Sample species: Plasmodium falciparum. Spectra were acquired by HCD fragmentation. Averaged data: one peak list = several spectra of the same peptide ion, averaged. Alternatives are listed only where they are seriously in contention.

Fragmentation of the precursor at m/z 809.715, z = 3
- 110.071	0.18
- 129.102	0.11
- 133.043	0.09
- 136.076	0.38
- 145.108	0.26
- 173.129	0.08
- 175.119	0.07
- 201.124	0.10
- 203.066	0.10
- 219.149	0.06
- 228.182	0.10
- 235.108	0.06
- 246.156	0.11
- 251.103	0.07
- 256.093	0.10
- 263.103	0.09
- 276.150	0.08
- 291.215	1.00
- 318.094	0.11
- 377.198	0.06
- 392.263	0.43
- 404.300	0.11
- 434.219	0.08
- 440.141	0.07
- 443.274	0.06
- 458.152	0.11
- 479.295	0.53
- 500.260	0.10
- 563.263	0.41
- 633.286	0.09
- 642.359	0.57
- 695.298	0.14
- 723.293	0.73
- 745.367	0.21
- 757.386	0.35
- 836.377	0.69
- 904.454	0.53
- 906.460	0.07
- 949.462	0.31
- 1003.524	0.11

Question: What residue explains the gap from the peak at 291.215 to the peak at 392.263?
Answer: With a residue mass of 101.048, threonine (T) matches the gap of 101.048.

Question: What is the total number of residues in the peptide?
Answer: Its length is 19 residues.

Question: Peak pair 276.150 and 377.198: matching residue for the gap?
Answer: The residue mass of threonine (T) is 101.048, which matches the gap of 101.048.

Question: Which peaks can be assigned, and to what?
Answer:
- imm. C(cam), 133.043
- imm. Y, 136.076
- cleaved tag, 145.108
- internal IS-CO, 173.129
- internal IS, 201.124
- internal SD, 203.066
- internal FD-CO, 235.108
- internal YS, 251.103
- internal FD, 263.103
- b1, 276.150
- y1, 291.215
- internal SDD, 318.094
- b2, 377.198
- y2, 392.263
- b3, 434.219
- y3, 479.295
- b4, 563.263
- y4, 642.359
- a5, 695.298
- b5, 723.293
- y5, 757.386
- b6, 836.377
- y6, 904.454
- b7, 949.462
- y7, 1003.524

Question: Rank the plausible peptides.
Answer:
* (itraq4)-MTGEC(cam)LISDDGTVFDYSTK(itraq4), 99%

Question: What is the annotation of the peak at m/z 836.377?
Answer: The peak at m/z 836.377 is the ion b6, which here means the first 6 residues (MTGECL), charge 1+.

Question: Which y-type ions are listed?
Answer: y1, y2, y3, y4, y5, y6 and y7.